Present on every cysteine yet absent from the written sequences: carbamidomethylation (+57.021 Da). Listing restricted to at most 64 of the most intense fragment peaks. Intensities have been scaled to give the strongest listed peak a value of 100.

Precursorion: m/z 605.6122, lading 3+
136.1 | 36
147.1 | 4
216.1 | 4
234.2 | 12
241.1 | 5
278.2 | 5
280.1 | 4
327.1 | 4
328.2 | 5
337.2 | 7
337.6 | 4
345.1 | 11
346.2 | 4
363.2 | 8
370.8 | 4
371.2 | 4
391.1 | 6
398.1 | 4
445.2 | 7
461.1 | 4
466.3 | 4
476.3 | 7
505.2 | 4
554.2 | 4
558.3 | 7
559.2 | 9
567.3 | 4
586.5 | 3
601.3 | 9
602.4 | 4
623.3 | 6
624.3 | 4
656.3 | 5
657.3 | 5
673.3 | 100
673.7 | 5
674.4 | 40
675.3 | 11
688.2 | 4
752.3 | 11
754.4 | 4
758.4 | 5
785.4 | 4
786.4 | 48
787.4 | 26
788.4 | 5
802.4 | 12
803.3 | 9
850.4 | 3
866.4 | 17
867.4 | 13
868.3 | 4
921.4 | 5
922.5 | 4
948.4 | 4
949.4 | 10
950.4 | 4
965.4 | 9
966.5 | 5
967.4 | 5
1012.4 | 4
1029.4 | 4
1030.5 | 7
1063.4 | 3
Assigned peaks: imm. Y = 136.1, y1 = 147.1, y2-H2O = 216.1, y2 = 234.2, b2-NH3 = 241.1, b6²⁺ = 337.2, y3-H2O = 345.1, y3 = 363.2, y4 = 476.3, b5 = 558.3, y5 = 623.3, b6-NH3 = 656.3, b6 = 673.3, y6 = 752.3, b7 = 786.4, b7 M+1 = 787.4, y7 = 866.4, b8 = 949.4, b8 M+1 = 950.4, y8-NH3 = 1012.4, y8 = 1029.4, b9 = 1063.4
Ranked matches:
* TREGNDLYNEM[+15.9949]IESK (0.99)
Modifications: oxidation on M11 | Precursor mass error: -0.3 ppm | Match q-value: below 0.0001 | Stretches of unproven order: T1-N5

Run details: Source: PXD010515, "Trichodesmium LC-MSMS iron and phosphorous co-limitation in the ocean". Species sampled: Trichodesmium erythraeum IMS101. Sample details: strain: IMS101. The digestion used trypsin. Which instrument? Orbitrap Fusion. Expect fragment mass errors of up to 0.5 m/z.